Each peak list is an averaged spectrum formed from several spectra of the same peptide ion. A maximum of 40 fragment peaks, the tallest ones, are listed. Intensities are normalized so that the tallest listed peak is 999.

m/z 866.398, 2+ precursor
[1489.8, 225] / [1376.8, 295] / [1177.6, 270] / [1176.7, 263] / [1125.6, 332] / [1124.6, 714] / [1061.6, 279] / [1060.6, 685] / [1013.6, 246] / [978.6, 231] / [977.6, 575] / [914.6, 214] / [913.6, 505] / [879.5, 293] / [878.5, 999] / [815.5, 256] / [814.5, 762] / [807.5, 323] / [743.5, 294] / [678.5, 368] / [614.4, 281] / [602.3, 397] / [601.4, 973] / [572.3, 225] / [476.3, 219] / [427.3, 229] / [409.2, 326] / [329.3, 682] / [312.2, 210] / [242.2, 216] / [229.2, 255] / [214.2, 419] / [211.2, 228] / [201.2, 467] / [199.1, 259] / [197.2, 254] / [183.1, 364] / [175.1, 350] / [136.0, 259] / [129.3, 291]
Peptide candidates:
1. EVESYFVAETTM[Oxidation]PGR [0.99]
Theoretical neutral mass: 1730.7822 Da | Intensity explained: 50% | Cleavages seen: 9 of 14 | Order not shown by the fragments: E1-V2, E3-Y5, P13-G14
Identified fragments:
* 136.0 = immonium Y
* 175.1 = y1
* 201.2 = a2
* 211.2 = b2-H2O
* 214.2 = y2-H2O
* 229.2 = b2
* 312.2 = y3-NH3
* 329.3 = y3
* 427.3 = b4-H2O
* 476.3 = y4
* 678.5 = y6
* 743.5 = y13-H2O++
* 807.5 = y7
* 878.5 = y8
* 879.5 = y8 iso1
* 977.6 = y9
* 978.6 = y9 iso1
* 1124.6 = y10
* 1125.6 = y10 iso1

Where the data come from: The specimen is from Zea mays. The fragmentation method was HCD. Fragments were measured at unit resolution, so match them within 0.5 m/z.